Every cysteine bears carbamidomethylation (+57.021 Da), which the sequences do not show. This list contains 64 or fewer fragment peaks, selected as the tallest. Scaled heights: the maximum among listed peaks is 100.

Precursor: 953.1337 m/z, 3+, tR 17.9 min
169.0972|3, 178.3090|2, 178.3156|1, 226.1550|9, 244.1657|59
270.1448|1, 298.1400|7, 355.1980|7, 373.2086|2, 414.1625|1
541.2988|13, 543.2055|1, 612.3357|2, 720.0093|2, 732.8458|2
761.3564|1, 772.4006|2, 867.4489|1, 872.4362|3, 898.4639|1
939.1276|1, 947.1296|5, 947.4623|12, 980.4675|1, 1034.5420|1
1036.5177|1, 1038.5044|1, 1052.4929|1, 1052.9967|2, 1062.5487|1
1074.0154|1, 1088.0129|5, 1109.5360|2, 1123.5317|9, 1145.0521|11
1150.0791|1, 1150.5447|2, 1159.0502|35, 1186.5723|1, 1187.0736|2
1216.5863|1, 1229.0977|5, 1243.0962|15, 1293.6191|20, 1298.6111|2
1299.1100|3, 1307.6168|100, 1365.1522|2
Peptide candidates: {"[+42.0106]-AENGESSGPPRPSRGPAAAQGSAAAPAEPK": "90%"}
Mods: acetylation on the N-terminus | Elemental formula: C118H189N39O44 | Calculated monoisotopic mass: 2856.3751 Da | Mass error: +1.5 ppm | Share of listed intensity explained: 83% | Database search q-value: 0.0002 | Protein's organism: Homo sapiens | Measured neutral mass: 2856.379 Da | Residues the ladder does not order: A1-E2, N3-G4, S6-R11, P12-R14, P16-Q20, G21-S22, P26-A27, P29-K30
Annotated peaks:
b28^2	1307.6168
y2	244.1657
b25^2	1159.0502
b27^2	1243.0962
y5	541.2988
precursor-17^3	947.4623
b24^2	1123.5317
y2-18	226.1550
y3-18	355.1980
internal PAE	298.1400
precursor-18^3	947.1296
b23^2	1088.0129
b28-17^2	1299.1100
internal PA	169.0972
y28^3	872.4362
b22^2 iso1	1052.9967
b14^2	732.8458
y6	612.3357
b25-17^2	1150.5447
b28-18^2	1298.6111
y3	373.2086
b22^2	1052.4929
y19^2	867.4489
b20^2	980.4675
b4	414.1625
y10	898.4639
b5	543.2055
b15^2	761.3564
y23-17^2	1062.5487

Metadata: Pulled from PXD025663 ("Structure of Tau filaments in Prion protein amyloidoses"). The sample derives from Homo sapiens. Sample conditions: material: frontal cortex; clinical group: Alzheimer disease; extract: sarkosyl-insoluble Tau fraction. Proteolysis: trypsin. Mass spectrometer: Orbitrap Fusion Lumos. Fragmentation method: HCD.